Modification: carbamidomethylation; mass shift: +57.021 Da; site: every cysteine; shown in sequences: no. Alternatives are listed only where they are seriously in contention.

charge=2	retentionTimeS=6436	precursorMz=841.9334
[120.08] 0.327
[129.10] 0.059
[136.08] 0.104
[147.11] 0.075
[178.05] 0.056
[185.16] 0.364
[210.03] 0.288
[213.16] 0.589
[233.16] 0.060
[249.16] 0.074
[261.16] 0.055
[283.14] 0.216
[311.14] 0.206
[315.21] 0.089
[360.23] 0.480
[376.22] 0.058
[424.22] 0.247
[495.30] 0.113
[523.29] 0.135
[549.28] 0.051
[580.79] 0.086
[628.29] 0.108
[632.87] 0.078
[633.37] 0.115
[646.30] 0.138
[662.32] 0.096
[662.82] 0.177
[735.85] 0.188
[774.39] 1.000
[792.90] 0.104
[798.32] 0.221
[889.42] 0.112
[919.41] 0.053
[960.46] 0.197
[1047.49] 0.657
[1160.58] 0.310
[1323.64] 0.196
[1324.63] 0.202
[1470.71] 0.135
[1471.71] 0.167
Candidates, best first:
- VLFYLSADPQRMDK: confident
Mods: none; Molecular formula: C76H119N19O22S; Theoretical neutral mass: 1681.8498 Da; Error: +1.5 ppm; Observed mass: 1681.852 Da; Residues whose order the peaks leave open: V1-L2, P9-Q10, R11-D13
Explained peaks: 120.08 [imm F], 129.10 [y_1-H2O], 136.08 [imm Y], 147.11 [y_1], 185.16 [a_2], 213.16 [b_2], 233.16 [internal-LF-CO], 261.16 [internal-LF], 283.14 [internal-FY-CO], 311.14 [internal-FY], 360.23 [b_3], 424.22 [internal-LFY], 495.30 [a_4], 523.29 [b_4], 549.28 [y_4], 580.79 [y_10^2], 628.29 [internal-PQRMD], 662.32 [y_11^2], 735.85 [y_12^2], 774.39 [y_6], 889.42 [y_7], 960.46 [y_8], 1047.49 [y_9], 1160.58 [y_10], 1323.64 [y_11], 1470.71 [y_12], 1471.71 [y_12 iso1]

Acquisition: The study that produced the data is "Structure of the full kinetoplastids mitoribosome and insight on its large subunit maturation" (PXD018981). The study covers Leishmania tarentolae and Trypanosoma cruzi cruzi. Enzyme used for proteolysis: trypsin. Mass spectrometer: Q Exactive.